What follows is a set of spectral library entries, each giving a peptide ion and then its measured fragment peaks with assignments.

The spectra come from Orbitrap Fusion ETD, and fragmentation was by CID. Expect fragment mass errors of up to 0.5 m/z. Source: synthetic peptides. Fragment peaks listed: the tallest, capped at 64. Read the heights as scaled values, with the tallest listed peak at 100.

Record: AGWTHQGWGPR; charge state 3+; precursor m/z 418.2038
129.0 8 b2
130.0 4
159.0 15 W immonium
187.0 6
258.1 3
272.2 3 y2
315.0 11 b3
329.1 29 y3
330.1 6
341.4 5
342.5 4
350.7 4 y6^2
352.8 7
361.0 4
369.8 23 b7^2
373.4 17
375.5 100 y9^3
385.3 4
388.4 6
389.5 3
390.3 5
394.6 11 y10^3
396.8 3
399.1 4
400.2 10
401.3 5
405.7 3
406.5 7
408.9 9
409.7 5
411.7 36
412.3 30 p-18^3
439.9 3
448.5 8
449.2 5
453.8 8
461.4 7
462.1 4
462.7 17 b8^2
469.8 96 y8^2
471.4 5
494.4 16
495.4 3
503.5 4
513.8 6
515.2 5 y4
534.2 5
543.8 3
547.3 8
548.4 3
553.4 16
554.1 13
554.8 6
561.5 4
562.7 97 y9^2
563.3 58
567.1 4
568.4 6
572.2 12 y5
577.4 29
578.4 7
582.6 11
591.4 89 y10^2
700.3 3 y6
How sure: very strong, 99%